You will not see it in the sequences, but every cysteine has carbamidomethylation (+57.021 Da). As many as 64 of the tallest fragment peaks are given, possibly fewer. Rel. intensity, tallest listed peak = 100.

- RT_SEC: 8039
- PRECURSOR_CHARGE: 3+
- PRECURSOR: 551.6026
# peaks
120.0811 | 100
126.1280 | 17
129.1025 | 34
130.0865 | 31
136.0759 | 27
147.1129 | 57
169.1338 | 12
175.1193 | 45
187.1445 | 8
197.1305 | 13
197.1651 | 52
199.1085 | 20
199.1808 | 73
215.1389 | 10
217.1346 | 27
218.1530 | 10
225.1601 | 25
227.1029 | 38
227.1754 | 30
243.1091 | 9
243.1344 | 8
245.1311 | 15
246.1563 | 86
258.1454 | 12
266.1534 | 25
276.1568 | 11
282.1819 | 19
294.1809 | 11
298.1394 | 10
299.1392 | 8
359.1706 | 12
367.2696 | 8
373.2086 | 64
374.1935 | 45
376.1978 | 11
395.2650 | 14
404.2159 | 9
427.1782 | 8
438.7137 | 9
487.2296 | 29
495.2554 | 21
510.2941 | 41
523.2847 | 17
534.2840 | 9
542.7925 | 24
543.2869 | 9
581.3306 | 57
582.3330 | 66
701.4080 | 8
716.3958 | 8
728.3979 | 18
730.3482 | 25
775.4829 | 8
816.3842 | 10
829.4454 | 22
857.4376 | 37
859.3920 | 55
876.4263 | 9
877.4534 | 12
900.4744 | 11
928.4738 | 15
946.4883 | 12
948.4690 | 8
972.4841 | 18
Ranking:
1) PFNQFAESMAHVFK, probability 70%
2) another sequence or form, probability 30%
Ions assigned: 147.11 y1, 294.18 y2, 197.13 y3++, 948.47 y8, 245.13 b2, 359.17 b3, 487.23 b4, 129.10 y1-H2O, 130.09 y1-NH3, 217.13 a2, 120.08 immonium F

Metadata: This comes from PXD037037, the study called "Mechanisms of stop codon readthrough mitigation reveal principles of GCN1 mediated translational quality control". Organisms in this study: Caenorhabditis elegans and Homo sapiens. Digestion: trypsin. Acquisition: HCD on Q Exactive HF.